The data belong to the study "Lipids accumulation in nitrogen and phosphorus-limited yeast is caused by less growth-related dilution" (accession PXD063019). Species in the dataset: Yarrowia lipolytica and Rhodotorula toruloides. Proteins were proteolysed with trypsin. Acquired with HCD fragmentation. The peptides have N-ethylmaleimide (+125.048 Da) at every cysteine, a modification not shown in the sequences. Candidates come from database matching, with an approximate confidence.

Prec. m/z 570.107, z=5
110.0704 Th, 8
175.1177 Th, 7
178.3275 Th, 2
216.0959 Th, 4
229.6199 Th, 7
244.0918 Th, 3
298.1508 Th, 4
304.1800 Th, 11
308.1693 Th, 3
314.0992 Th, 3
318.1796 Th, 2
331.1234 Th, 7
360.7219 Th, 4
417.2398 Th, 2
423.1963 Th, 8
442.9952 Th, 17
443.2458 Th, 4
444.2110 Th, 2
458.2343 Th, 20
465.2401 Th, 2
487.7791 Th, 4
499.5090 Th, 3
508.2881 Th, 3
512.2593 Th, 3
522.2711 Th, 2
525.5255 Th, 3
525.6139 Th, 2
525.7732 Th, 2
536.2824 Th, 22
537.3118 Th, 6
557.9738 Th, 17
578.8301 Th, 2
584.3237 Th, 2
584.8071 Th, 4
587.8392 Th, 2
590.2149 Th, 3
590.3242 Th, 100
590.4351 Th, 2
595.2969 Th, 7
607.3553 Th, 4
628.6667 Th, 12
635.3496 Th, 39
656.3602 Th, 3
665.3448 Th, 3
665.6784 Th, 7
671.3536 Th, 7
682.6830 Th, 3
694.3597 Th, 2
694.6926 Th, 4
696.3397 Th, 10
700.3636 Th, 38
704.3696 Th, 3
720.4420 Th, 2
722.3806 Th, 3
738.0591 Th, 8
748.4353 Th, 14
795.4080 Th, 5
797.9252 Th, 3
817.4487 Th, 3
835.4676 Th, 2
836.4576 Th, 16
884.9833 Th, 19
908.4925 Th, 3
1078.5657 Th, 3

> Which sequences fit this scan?
  GLHDIVISQDPPHRLPYLVTHPADR: 99%

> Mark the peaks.
y1 175.1177
y4 458.2343
y4++ 229.6199
y5 595.2969
y5++ 298.1508
y6 696.3397
y7 795.4080
y8 908.4925
y10++ 584.8071
y14++ 836.4576
y14+++ 557.9738
y15++ 884.9833
y15+++ 590.3242
y16+++ 628.6667
y17+++ 671.3536
y18+++ 700.3636
y19+++ 738.0591
b3 308.1693
b4 423.1963
b5 536.2824
b6 635.3496
b6++ 318.1796
b7 748.4353
b8 835.4676
b8-H2O 817.4487
a5 508.2881
a6 607.3553
a7 720.4420
int SQ 216.0959
int QD 244.0918
int SQD 331.1234
int ISQD 444.2110
immonium H 110.0704

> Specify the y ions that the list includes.
y1, y4, y5, y6, y7, y8, y10, y14, y15, y16, y17, y18 and y19.